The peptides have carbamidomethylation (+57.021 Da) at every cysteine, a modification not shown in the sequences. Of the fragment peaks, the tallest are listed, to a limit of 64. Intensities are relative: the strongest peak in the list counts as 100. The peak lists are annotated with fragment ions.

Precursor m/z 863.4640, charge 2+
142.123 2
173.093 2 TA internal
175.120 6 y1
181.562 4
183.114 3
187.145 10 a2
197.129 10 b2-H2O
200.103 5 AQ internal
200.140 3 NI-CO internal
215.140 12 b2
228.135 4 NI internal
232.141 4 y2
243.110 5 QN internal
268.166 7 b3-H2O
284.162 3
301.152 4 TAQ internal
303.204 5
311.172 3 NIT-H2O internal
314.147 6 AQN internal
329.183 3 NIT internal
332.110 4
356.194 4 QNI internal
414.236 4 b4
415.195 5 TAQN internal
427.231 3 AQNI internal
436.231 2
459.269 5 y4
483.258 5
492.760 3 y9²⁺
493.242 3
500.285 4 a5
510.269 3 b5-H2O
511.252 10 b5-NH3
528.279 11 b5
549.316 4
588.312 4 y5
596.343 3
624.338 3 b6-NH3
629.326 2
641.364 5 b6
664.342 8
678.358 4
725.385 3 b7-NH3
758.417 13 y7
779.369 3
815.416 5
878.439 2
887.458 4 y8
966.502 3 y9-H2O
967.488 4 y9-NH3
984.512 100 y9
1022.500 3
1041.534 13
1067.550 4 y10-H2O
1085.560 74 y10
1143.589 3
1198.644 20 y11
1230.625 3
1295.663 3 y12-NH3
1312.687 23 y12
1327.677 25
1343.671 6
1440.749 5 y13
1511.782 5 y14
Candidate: ITAQNITPEGLENIGR [secure, 99%]
Modifications: none
Chemical formula: C73H124N22O26
Monoisotopic mass: 1724.9057 Da
Precursor mass error: +4.5 ppm
Intensity explained: 78%
Observed mass: 1724.913 Da
Peptide ends: one end was not made by the enzyme
Residues whose order the peaks leave open: I1-T2, G10-L11, N13-I14

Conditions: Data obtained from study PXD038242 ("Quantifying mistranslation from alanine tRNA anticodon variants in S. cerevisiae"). Biological source: Saccharomyces cerevisiae. Recorded for this sample: material: cells; medium: medium lacking leucine and uracil. Enzymatic digestion was performed using trypsin. MS/MS on Orbitrap Eclipse, fragmentation by HCD.